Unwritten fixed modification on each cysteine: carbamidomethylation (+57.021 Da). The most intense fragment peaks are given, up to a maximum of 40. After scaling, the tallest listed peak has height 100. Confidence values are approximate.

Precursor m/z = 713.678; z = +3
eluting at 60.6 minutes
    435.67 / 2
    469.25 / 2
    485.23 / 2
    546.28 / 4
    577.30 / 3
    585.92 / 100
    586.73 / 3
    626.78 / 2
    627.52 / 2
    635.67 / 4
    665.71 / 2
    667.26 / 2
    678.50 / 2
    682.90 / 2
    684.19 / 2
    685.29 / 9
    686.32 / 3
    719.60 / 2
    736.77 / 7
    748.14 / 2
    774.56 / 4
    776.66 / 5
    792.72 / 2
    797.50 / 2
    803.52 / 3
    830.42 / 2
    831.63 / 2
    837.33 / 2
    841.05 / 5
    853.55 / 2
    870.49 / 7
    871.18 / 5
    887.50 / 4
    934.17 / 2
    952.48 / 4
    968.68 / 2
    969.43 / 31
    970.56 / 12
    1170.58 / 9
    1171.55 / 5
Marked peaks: 546.28 (y4); 830.42 (y7 +QGV); 887.50 (y8 +G); 1170.58 (y10 +PW); 585.92 (y10^2+); 969.43 (b10); 485.23 (b10^2+); 797.50 (b16^2+); 685.29 (b7-NH3); 686.32 (b7-NH3 isotope); 970.56 (b10 isotope); 1171.55 (y10 isotope)
Rank 1: AGDCLANPAVPWGQGVEIER
Certainty: 90%
Chemical formula: C92H143N27O30S; Bonds covered: 4 of 19; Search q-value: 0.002; Termini: one end was not made by the enzyme; Stretches of unproven order: A1-V10, P11-W12, Q14-V16, E17-R20

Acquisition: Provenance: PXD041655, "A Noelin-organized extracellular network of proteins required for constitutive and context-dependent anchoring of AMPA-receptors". The study's record names Mus musculus and Rattus norvegicus. Conditions of this sample: method: Orbitrap Elite, nanoLC-MS/MS, CID top-10, positive; genotype: wild type; treatment: affinity purification with anti-GluA1-4 antibody mix. Proteins were proteolysed with trypsin. Ion dissociation was performed by CID. Fragments were measured at unit resolution, so match them within 0.5 m/z.